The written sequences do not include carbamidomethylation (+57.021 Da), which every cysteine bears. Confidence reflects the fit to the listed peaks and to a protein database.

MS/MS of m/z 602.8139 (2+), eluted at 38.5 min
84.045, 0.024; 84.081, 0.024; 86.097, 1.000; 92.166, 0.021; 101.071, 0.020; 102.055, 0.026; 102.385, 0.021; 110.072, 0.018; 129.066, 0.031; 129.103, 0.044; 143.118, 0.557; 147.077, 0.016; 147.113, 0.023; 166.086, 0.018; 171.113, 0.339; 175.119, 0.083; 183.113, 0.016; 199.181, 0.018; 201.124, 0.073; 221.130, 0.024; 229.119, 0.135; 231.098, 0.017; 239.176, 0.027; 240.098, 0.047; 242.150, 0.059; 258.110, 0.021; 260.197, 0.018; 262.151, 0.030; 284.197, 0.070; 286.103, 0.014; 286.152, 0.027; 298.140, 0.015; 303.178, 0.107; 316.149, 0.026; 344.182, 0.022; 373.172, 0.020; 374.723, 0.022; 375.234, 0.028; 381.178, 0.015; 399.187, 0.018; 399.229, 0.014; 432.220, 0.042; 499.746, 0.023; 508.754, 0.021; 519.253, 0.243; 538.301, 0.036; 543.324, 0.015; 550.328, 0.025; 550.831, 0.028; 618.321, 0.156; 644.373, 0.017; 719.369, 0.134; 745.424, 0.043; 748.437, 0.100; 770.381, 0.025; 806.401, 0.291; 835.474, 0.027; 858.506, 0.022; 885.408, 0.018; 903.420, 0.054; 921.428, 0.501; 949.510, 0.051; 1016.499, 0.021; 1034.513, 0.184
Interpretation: GIIDSTVSEQR
How sure: very high
Monoisotopic mass: 1203.6095 Da
Precursor mass error: +3.1 ppm
Bonds covered: 9 of 10
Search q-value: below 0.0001
Protein's organism: Mus musculus
Observed mass: 1203.613 Da
Residues whose order the peaks leave open: G1-I2
Ions assigned: 175.119 (y1), 303.178 (y2), 432.220 (y3), 519.253 (y4), 618.321 (y5), 719.369 (y6), 806.401 (y7), 921.428 (y8), 1034.513 (y9), 171.113 (b2), 284.197 (b3), 399.229 (b4), 286.152 (y2-NH3), 903.420 (y8-H2O), 1016.499 (y9-H2O), 508.754 (y9-H2O²⁺), 143.118 (a2), 183.113 (internal TV-H2O), 201.124 (internal TV), 229.119 (internal ID), 298.140 (internal IDS-H2O), 316.149 (internal IDS), 84.045 (imm. E-H2O), 86.097 (imm. L/I), 101.071 (imm. Q), 102.055 (imm. E)
Probably co-isolated: EQNSPIYISR/2 at m/z 603.81, with 258.110 (b2), 262.151 (y2), 375.234 (y3), 538.301 (y4), 748.437 (y6), 835.474 (y7), 949.510 (y8)

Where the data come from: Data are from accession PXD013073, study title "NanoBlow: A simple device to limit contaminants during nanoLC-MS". Sample from Mus musculus. Sample conditions: material: brain tryptic digest; dose: 100 ng peptide injected. Enzyme used for proteolysis: trypsin. Acquisition: HCD on Q Exactive.